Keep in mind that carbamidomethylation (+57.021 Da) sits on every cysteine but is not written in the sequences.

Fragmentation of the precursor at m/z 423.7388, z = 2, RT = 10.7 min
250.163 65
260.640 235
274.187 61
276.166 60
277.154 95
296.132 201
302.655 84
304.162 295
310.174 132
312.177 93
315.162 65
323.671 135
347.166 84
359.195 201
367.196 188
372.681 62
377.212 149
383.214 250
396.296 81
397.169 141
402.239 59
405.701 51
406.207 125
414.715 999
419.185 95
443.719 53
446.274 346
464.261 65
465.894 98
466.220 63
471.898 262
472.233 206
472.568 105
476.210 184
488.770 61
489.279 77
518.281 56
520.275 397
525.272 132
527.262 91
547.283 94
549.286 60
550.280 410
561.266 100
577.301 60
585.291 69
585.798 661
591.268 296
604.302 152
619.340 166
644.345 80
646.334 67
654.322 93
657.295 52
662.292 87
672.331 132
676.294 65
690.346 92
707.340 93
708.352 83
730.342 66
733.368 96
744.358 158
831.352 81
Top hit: LNVHAHR, probability 98%
Modified residues: none | Elemental formula: C36H59N15O9 | Share of listed intensity explained: 16% | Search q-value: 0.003 | Protein's organism: Myxococcus xanthus | Residues whose order the peaks leave open: H6-R7
Identified fragments:
260.640 → y4(2+)
310.174 → y5(2+)
312.177 → y2
367.196 → y6(2+)
383.214 → y3
464.261 → b4
520.275 → y4
619.340 → y5

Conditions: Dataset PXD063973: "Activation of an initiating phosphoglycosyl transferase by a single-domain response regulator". Origin (species): Myxococcus xanthus DK 1622. The sample: strain: DK1622 background; material: cells. Digest: trypsin. Instrument used: Orbitrap Exploris 480. Fragmentation used: HCD.